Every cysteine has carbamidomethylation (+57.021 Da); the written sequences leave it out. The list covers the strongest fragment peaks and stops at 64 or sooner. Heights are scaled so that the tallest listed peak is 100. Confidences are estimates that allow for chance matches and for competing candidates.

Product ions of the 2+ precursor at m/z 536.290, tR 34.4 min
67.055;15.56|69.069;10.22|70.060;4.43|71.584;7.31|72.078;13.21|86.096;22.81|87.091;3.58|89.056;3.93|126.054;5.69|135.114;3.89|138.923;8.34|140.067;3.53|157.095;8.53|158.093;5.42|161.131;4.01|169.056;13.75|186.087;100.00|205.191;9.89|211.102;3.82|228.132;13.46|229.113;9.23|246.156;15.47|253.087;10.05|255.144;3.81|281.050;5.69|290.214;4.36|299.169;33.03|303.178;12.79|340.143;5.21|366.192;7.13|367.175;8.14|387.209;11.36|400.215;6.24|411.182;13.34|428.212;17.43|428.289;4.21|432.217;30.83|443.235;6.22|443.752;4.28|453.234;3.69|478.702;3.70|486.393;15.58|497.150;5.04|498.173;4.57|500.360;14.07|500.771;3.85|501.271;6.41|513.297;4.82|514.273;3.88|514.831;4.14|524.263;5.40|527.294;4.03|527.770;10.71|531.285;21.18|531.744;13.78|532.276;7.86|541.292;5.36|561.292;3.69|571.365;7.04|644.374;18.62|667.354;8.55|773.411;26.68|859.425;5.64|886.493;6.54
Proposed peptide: ANIELVEQR - 90%
Share of listed intensity explained: 55%; Bond coverage: 7 of 8; Measured neutral mass: 1070.565 Da; Order taken from the database: Q8-R9
Peak identities:
| m/z | ion |
|---|---|
| 303.178 | y2 |
| 432.217 | y3 |
| 531.285 | y4 |
| 644.374 | y5 |
| 773.411 | y6 |
| 387.209 | y6(2+) |
| 886.493 | y7 |
| 443.752 | y7(2+) |
| 500.771 | y8(2+) |
| 186.087 | b2 |
| 299.169 | b3 |
| 428.212 | b4 |
| 541.292 | b5 |
| 411.182 | b4-NH3 |
| 524.263 | b5-NH3 |
| 158.093 | a2 |
| 400.215 | a4 |
| 513.297 | a5 |
| 228.132 | NI internal |
| 72.078 | imm. V |
| 86.096 | imm. L/I |

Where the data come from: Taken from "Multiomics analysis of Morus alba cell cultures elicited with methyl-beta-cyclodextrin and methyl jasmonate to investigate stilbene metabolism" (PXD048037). Sample source (organism): Morus alba. Conditions of this sample: material: suspension culture cells; extract: total protein, phenol extraction, tryptic digest. Digestion: trypsin. How were the spectra acquired? On 6550 iFunnel Q-TOF LC/MS, using CID.